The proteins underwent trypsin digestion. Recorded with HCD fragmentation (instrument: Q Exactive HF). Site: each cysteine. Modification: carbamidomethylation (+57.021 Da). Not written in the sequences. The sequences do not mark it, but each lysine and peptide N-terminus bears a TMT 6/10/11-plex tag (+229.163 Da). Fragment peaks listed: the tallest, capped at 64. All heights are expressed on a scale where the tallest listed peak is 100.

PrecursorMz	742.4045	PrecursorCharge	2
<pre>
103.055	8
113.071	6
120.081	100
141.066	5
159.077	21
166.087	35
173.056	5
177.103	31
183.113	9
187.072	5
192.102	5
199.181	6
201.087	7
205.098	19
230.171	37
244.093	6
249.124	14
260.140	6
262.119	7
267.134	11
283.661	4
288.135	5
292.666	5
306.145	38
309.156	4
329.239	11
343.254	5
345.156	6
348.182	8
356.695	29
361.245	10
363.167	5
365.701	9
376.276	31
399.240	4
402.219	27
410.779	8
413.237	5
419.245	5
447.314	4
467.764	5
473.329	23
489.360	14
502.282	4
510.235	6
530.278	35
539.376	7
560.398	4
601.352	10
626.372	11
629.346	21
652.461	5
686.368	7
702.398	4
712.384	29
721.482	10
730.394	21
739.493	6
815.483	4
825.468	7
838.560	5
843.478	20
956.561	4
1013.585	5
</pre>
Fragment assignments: 120.081 = imm. F; 141.066 = int GT-H2O; 159.077 = int GT; 166.087 = y1; 177.103 = int GF-CO; 205.098 = int GF; 230.171 = whole tag; 244.093 = int DQ; 249.124 = y2-H2O; 262.119 = int GFG; 267.134 = y2; 306.145 = y3-H2O; 363.167 = int GFGT; 402.219 = b2; 502.282 = a3; 510.235 = y5-H2O; 530.278 = b3; 601.352 = a4; 629.346 = b4; 702.398 = a5; 712.384 = b5-H2O; 730.394 = b5; 815.483 = a6; 825.468 = b6-H2O; 843.478 = b6; 956.561 = b7; 1013.585 = b8
Matches:
* GDQVTLIGFGTF - 0.99
Modifications: only the fixed ones; Share of listed intensity explained: 63%; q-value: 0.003; Peptide ends: one end was not made by the enzyme